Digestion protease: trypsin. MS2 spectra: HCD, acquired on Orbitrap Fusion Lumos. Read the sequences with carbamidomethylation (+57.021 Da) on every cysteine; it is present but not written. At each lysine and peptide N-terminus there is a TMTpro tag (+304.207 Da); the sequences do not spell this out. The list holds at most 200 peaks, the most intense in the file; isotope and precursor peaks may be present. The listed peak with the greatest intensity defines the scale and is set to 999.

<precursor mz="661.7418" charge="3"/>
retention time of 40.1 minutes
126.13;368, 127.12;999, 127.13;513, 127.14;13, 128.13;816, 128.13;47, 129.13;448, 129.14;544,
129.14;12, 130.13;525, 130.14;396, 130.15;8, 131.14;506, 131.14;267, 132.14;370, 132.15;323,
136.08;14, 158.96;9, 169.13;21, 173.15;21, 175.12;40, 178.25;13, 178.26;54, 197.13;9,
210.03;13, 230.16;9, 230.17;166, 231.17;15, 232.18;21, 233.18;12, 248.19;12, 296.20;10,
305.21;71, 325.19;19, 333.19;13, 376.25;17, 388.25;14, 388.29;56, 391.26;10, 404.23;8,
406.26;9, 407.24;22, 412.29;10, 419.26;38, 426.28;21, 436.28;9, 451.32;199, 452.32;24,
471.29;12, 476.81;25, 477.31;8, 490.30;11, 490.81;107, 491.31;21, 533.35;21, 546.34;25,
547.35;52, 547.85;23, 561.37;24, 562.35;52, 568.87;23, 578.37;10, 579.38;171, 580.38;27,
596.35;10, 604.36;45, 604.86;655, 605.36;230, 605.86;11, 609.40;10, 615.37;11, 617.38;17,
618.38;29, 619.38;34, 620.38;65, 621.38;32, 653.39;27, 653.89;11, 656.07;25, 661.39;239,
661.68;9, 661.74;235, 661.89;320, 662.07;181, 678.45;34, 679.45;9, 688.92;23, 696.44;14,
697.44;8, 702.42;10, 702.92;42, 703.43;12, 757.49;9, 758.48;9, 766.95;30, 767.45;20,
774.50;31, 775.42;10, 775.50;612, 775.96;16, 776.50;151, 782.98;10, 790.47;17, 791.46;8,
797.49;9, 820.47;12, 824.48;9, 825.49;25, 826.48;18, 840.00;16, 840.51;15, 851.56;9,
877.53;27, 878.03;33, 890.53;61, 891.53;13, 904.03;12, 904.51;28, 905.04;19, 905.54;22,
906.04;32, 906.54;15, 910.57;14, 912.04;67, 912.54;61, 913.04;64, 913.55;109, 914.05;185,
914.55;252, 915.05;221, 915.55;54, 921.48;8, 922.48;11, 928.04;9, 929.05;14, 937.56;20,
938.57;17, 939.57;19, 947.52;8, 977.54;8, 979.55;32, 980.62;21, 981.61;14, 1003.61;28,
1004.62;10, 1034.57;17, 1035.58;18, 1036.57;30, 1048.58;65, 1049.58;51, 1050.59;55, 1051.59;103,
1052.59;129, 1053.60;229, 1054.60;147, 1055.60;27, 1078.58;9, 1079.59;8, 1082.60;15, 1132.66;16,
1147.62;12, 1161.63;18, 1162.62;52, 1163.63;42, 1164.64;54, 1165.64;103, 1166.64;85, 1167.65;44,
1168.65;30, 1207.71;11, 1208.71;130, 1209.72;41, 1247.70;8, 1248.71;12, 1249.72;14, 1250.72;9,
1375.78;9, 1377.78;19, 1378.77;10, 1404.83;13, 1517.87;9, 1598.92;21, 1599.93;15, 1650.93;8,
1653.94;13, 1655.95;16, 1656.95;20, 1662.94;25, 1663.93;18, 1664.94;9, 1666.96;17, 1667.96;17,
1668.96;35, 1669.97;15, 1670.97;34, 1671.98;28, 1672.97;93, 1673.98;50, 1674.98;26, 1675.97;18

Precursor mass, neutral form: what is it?
1982.204 Da, from (m/z − 1.00728) × 3.

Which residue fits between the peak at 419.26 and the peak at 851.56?
The residue matching the gap of 432.30 is lysine (K) with a TMTpro tag, residue mass 432.30.

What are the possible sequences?
NKELDPVQK (secure, 99%)

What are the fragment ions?
- 126.13: reporter ion
- 127.12: reporter ion
- 127.13: reporter ion
- 127.14: reporter ion
- 128.13: reporter ion
- 128.13: reporter ion
- 129.13: reporter ion
- 129.14: reporter ion
- 129.14: reporter ion
- 130.13: reporter ion
- 130.14: reporter ion
- 130.15: reporter ion
- 131.14: reporter ion
- 131.14: reporter ion
- 132.14: reporter ion
- 132.15: reporter ion
- 169.13: internal PV-28
- 197.13: internal PV
- 305.21: whole tag
- 325.19: internal PVQ
- 388.25: y4^2
- 391.26: a1
- 419.26: b1
- 426.28: b2^2
- 451.32: y1
- 452.32: y1+i
- 490.81: b3^2
- 491.31: b3^2+i
- 547.35: b4^2
- 547.85: b4^2+i
- 561.37: y2-18
- 562.35: y2-17
- 579.38: y2
- 580.38: y2+i
- 596.35: b5-17^2
- 604.86: b5^2
- 605.36: b5^2+i
- 605.86: b5^2+2i
- 653.39: b6^2
- 653.89: b6^2+i
- 656.07: prec-17^3
- 661.74: prec^3
- 662.07: prec^3+i
- 678.45: y3
- 679.45: y3+i
- 702.92: b7^2
- 703.43: b7^2+i
- 757.49: y4-18
- 758.48: y4-17
- 766.95: b8^2
- 767.45: b8^2+i
- 775.50: y4
- 776.50: y4+i
- 782.98: y8^2
- 790.47: internal KELD
- 851.56: b2
- 890.53: y5
- 891.53: y5+i
- 1003.61: y6
- 1004.62: y6+i
- 1132.66: y7
- 1208.71: b5
- 1209.72: b5+i
- 1404.83: b7

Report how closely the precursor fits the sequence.
m/z (calc) = 661.7400; error = +2.7 ppm.

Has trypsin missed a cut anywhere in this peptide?
1 found, after K2.

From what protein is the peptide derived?
ATP synthase peripheral stalk subunit F6, mitochondrial (Atp5pf, P97450), residues 33 to 41 (other genes whose proteins hold it: 1).

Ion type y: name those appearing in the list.
y1, y2, y3, y4, y5, y6, y7 and y8.